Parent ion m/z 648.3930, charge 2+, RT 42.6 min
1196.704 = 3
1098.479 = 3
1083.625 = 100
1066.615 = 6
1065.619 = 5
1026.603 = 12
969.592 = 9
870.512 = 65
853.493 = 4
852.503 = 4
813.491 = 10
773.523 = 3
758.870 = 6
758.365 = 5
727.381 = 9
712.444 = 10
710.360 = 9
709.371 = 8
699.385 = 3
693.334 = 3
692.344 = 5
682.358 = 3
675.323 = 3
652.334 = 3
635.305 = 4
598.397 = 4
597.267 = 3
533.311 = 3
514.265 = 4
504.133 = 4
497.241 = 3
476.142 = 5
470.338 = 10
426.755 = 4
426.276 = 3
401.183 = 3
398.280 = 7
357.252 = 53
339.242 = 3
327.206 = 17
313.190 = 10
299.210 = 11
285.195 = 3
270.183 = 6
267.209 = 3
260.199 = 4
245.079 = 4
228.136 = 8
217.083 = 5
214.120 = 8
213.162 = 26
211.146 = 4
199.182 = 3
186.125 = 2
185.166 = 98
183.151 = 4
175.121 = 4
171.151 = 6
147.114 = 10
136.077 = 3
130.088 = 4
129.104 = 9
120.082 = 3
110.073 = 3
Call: VIGGVGTNQLPLK
Est. probability: 0.99
Monoisotopic mass: 1294.7609 Da | Mass error: +8.1 ppm | Explained intensity: 78% | Bond coverage: 12 of 12 | Protein's organism: Homo sapiens
Interpreted peaks: 129.104 (y1-H2O+); 130.088 (y1-NH3+); 147.114 (y1+); 183.151 (internal LP-CO); 185.166 (a2+); 211.146 (internal LP); 213.162 (b2+); 214.120 (internal GGV); 228.136 (internal IGG); 260.199 (y2+); 270.183 (b3+); 299.210 (a4+); 327.206 (b4+); 339.242 (y3-H2O+); 357.252 (y3+); 398.280 (a5+); 401.183 (internal GTNQ); 426.276 (b5+); 426.755 (y8-H2O++); 470.338 (y4+); 533.311 (y11-H2O++); 598.397 (y5+); 712.444 (y6+); 813.491 (y7+); 852.503 (y8-H2O+); 853.493 (y8-NH3+); 870.512 (y8+); 1026.603 (y10+); 1065.619 (y11-H2O+); 1066.615 (y11-H2O+ isotope); 1083.625 (y11+); 1196.704 (y12+)

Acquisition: The analysed material came from Homo sapiens. MS/MS fragmentation: HCD.